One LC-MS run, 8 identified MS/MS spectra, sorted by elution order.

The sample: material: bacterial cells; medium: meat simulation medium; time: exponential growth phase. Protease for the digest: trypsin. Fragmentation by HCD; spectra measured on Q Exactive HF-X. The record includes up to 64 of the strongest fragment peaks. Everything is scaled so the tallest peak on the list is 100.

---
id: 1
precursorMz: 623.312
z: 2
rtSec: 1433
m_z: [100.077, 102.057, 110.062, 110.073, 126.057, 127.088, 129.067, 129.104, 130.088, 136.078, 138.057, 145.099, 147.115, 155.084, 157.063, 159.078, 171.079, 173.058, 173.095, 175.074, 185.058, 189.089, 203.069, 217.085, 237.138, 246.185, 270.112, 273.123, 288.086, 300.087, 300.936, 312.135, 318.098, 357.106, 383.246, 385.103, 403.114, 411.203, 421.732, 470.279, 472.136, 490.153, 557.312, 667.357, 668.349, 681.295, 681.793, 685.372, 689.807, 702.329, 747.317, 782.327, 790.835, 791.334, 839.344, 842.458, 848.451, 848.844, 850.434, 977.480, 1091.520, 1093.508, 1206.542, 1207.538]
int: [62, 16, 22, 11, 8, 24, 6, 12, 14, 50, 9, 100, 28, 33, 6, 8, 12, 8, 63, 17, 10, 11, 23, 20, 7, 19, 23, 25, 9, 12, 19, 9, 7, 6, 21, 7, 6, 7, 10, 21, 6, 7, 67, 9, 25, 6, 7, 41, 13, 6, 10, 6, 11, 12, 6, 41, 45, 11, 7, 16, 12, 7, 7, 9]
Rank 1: SANMPNDNVKR, 0.85
Modifications: none
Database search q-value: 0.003
Ions assigned: 159.08 (b(2)), 273.12 (b(3)), 421.73 (y(7)(2+)), 842.46 (y(7))

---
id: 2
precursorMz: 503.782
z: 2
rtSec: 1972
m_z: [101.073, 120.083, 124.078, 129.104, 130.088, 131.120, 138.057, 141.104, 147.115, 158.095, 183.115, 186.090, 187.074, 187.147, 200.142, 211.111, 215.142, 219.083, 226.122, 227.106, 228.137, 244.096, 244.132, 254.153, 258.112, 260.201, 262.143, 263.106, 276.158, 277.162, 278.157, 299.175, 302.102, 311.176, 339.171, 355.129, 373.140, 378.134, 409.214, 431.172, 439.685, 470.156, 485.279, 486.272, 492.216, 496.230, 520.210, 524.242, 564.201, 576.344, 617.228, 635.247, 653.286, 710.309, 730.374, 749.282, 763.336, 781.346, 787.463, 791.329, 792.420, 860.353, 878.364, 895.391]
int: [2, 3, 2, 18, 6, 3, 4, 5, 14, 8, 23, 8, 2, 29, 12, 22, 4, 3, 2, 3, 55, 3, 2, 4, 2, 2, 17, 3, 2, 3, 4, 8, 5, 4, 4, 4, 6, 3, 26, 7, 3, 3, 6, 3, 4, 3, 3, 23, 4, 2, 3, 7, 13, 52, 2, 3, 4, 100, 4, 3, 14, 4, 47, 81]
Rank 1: TITDTNLTK, 0.85
Modifications: none
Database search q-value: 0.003
Ions assigned: 130.09 (y(1)-NH3), 147.12 (y(1)), 187.15 (a(2)), 215.14 (b(2)), 576.34 (y(5)), 792.42 (y(7))

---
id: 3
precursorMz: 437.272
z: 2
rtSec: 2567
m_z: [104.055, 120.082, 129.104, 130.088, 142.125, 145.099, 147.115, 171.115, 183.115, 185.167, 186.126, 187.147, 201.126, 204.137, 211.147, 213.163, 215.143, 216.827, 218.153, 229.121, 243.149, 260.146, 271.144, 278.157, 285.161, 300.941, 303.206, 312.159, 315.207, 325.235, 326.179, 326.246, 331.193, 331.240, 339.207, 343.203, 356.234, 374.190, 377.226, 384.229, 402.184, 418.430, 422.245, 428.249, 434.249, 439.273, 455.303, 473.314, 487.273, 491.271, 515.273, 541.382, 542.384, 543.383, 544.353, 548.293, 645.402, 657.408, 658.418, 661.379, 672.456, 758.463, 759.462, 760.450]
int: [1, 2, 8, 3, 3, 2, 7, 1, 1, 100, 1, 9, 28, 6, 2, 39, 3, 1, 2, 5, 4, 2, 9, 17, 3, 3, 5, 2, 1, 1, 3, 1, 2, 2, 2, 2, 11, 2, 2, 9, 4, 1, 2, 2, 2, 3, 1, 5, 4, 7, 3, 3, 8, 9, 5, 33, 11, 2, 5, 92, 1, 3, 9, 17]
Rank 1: IVLGGGVMK, 0.99
Modifications: none
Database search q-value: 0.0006
Ions assigned: 104.06 (imm(M)), 129.10 (y(1)-H2O), 130.09 (y(1)-NH3), 147.12 (y(1)), 171.12 (int(LG)), 185.17 (a(2)), 213.16 (b(2)), 260.15 (y(2)-H2O), 271.14 (int(GGGV)), 278.16 (y(2)), 285.16 (int(LGGG)), 326.25 (b(3)), 331.19 (y(7)(2+)), 377.23 (y(3)), 434.25 (y(4)), 491.27 (y(5)), 548.29 (y(6)), 661.38 (y(7)), 760.45 (y(8))

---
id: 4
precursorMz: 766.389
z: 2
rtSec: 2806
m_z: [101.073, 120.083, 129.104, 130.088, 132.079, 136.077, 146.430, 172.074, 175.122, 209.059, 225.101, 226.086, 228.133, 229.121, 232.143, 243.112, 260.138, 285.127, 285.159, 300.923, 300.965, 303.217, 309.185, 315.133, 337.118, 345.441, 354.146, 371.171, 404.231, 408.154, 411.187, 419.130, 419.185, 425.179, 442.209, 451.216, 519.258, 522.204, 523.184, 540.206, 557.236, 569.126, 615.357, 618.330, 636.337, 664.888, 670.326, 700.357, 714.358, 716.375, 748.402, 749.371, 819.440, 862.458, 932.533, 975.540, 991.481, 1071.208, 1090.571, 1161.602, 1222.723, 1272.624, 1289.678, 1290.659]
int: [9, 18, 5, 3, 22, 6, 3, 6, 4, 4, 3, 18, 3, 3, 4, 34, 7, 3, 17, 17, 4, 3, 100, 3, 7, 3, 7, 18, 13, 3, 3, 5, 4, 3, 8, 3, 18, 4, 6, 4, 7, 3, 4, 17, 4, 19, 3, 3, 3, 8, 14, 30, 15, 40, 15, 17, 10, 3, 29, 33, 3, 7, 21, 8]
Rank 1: NQQADILMVDTAGR, 0.99
Modifications: none
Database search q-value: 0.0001
Ions assigned: 101.07 (imm(Q)), 175.12 (y(1)), 225.10 (b(2)-H2O), 226.09 (b(2)-NH3), 229.12 (int(DI)), 232.14 (y(2)), 243.11 (b(2)), 315.13 (int(QAD)), 354.15 (b(3)-NH3), 371.17 (b(3)), 404.23 (y(4)), 425.18 (b(4)-NH3), 442.21 (b(4)), 519.26 (y(5)), 540.21 (b(5)-NH3), 557.24 (b(5)), 618.33 (y(6)), 636.34 (y(12)-H2O(2+)), 670.33 (b(6)), 700.36 (y(13)-H2O(2+)), 749.37 (y(7)), 862.46 (y(8)), 975.54 (y(9)), 1090.57 (y(10)), 1161.60 (y(11)), 1272.62 (y(12)-NH3), 1289.68 (y(12))

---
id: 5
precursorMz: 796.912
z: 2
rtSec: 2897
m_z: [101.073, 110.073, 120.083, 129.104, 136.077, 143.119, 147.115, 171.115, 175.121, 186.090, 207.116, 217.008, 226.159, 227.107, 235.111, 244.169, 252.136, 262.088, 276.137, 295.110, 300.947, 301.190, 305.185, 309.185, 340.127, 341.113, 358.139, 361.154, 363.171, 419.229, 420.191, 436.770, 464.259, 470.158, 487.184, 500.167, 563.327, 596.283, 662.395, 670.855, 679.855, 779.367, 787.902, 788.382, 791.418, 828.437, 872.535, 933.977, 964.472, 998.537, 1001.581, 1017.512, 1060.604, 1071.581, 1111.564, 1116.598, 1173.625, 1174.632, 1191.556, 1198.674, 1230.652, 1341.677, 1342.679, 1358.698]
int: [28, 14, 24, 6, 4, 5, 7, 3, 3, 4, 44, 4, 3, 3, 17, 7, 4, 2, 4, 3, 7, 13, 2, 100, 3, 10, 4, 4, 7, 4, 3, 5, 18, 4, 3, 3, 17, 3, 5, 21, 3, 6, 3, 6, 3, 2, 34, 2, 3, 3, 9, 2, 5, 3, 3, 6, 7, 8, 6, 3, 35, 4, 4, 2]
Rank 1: SFQGGDEPLVVYGPK, 0.99
Modifications: none
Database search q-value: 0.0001
Ions assigned: 101.07 (imm(Q)), 120.08 (imm(F)), 129.10 (y(1)-H2O), 136.08 (imm(Y)), 147.12 (y(1)), 186.09 (int(QG)), 207.12 (a(2)), 226.16 (y(2)-H2O), 227.11 (int(EP)), 235.11 (b(2)), 244.17 (y(2)), 276.14 (int(FQ)), 301.19 (y(3)), 358.14 (int(QGGD)), 363.17 (b(3)), 420.19 (b(4)), 436.77 (y(8)(2+)), 464.26 (y(4)), 563.33 (y(5)), 662.40 (y(6)), 670.86 (y(13)-H2O(2+)), 679.86 (y(13)(2+)), 787.90 (precursor-H2O(2+)), 872.54 (y(8)), 1001.58 (y(9)), 1111.56 (b(11)-H2O), 1116.60 (y(10)), 1173.63 (y(11)), 1174.63 (y(11) isotope), 1230.65 (y(12)), 1341.68 (y(13)-NH3), 1342.68 (y(13)-NH3 isotope), 1358.70 (y(13))

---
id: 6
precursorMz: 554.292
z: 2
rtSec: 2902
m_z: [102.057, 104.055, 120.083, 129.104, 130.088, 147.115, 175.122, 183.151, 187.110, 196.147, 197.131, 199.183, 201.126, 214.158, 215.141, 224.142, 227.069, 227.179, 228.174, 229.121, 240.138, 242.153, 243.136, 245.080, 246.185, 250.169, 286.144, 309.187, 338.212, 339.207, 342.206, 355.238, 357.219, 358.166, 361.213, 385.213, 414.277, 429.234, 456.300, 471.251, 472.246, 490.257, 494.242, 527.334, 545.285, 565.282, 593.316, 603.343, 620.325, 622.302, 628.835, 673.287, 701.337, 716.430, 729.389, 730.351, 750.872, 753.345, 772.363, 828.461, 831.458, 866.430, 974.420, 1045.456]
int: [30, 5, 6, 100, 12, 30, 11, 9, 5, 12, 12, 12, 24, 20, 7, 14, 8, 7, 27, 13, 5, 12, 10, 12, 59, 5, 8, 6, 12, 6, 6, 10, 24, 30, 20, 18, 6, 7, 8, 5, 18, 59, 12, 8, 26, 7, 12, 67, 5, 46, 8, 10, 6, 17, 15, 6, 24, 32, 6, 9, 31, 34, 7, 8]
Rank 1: QLLMGAGFDR, 0.99
Modifications: none
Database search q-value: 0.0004
Ions assigned: 104.06 (imm(M)), 120.08 (imm(F)), 175.12 (y(1)), 214.16 (a(2)), 224.14 (b(2)-H2O), 242.15 (b(2)), 338.21 (b(3)-NH3), 355.24 (b(3)), 490.26 (y(9)(2+)), 494.24 (y(4)), 545.29 (precursor-H2O(2+)), 565.28 (y(5)), 622.30 (y(6)), 753.35 (y(7)), 866.43 (y(8))

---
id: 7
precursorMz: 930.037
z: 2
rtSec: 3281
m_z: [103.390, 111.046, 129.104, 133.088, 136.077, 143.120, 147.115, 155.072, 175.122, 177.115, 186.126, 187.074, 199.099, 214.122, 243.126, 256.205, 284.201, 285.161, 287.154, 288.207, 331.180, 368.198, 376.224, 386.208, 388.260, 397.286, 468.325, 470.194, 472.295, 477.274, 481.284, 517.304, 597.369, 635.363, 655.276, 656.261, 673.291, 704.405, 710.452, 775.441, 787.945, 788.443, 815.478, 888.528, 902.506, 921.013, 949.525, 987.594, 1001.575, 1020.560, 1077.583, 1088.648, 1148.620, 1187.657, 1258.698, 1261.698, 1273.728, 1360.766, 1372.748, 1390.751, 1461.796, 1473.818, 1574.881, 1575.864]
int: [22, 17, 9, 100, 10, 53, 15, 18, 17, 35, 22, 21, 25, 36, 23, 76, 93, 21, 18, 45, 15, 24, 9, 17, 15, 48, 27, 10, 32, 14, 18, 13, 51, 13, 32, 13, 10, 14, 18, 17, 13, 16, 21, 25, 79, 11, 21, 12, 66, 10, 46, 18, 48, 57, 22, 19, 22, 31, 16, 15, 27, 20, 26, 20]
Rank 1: NVATLSGQTVLANLTTQK, 0.90
Modifications: none
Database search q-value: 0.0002
Ions assigned: 129.10 (y(1)-H2O), 147.12 (y(1)), 186.13 (a(2)), 214.12 (b(2)), 284.20 (int(VLA)), 285.16 (b(3)), 368.20 (b(4)-H2O), 376.22 (y(3)), 386.21 (b(4)), 477.27 (y(4)), 481.28 (b(5)-H2O), 704.41 (y(6)), 775.44 (y(7)), 787.95 (y(15)(2+)), 788.44 (y(15)(2+) isotope), 888.53 (y(8)), 921.01 (precursor-H2O(2+)), 987.59 (y(9)), 1088.65 (y(10)), 1273.73 (y(12)), 1360.77 (y(13)), 1574.88 (y(15))
Apparently also in the isolation window: EAGETNAWVSGQIEGALK, 2+, precursor 930.47. Ions: 388.26 (y(4)), 517.30 (y(5)), 673.29 (b(7)), 815.48 (y(8)), 902.51 (y(9)), 1001.58 (y(10)), 1187.66 (y(11)), 1258.70 (y(12)), 1372.75 (y(13))

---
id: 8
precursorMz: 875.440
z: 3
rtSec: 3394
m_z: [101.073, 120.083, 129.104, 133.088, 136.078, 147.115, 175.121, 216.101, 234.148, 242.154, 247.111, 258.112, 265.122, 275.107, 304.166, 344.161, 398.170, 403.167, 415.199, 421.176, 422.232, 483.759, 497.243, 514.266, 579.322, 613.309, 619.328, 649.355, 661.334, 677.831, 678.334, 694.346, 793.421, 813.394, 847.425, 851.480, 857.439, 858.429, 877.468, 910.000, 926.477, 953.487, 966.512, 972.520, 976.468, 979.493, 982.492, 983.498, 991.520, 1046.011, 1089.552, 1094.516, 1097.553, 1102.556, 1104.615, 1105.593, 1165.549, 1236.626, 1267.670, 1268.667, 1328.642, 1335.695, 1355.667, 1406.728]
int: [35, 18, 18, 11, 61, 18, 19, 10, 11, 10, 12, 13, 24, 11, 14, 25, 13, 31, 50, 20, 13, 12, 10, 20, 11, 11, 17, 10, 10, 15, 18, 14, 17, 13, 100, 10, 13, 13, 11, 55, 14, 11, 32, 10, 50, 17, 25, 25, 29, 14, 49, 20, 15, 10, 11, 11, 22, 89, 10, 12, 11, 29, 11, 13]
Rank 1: EYQIGYQHVDLLADGEVDFDAVK, 0.90
Modifications: none
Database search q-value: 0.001
Ions assigned: 101.07 (imm(Q)), 120.08 (imm(F)), 129.10 (y(1)-H2O), 136.08 (imm(Y)), 147.12 (y(1)), 265.12 (a(2)), 275.11 (b(2)-H2O), 403.17 (b(3)-H2O), 421.18 (b(3)), 579.32 (y(5)), 694.35 (y(6)), 793.42 (y(7)), 979.49 (y(9)), 1046.01 (y(19)(2+)), 1094.52 (y(10)), 1102.56 (y(20)(2+)), 1165.55 (y(11)), 1328.64 (b(11)-H2O)